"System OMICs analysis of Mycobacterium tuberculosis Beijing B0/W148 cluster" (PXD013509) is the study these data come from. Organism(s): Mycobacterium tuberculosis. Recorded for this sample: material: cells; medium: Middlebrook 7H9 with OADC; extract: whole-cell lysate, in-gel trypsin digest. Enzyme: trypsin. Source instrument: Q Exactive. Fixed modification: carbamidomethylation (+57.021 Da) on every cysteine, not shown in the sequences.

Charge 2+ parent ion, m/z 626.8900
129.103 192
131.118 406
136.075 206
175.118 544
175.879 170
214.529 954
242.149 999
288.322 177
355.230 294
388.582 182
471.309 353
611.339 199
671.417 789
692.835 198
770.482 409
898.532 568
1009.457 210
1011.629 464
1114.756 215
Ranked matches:
1) LQLQVSLPAKR 99%
Modified residues: none; Calculated monoisotopic mass: 1251.7663 Da; Explained intensity: 59%; Cleavages seen: 6 of 10; Protein: Chaperone protein ClpB (clpB, P9WPD1); Location: 781-791; Species: Mycobacterium tuberculosis; Precursor neutral mass: 1251.765 Da; Order not fixed by the main ion series: L1-Q2, S6-L7, P8-K10
What each peak is:
129.103 192 unassigned
131.118 406 unassigned
136.075 206 unassigned
175.118 544 y1
175.879 170 unassigned
214.529 954 unassigned
242.149 999 b2
288.322 177 unassigned
355.230 294 b3
388.582 182 unassigned
471.309 353 y4
611.339 199 unassigned
671.417 789 y6
692.835 198 unassigned
770.482 409 y7
898.532 568 y8
1009.457 210 unassigned
1011.629 464 y9
1114.756 215 unassigned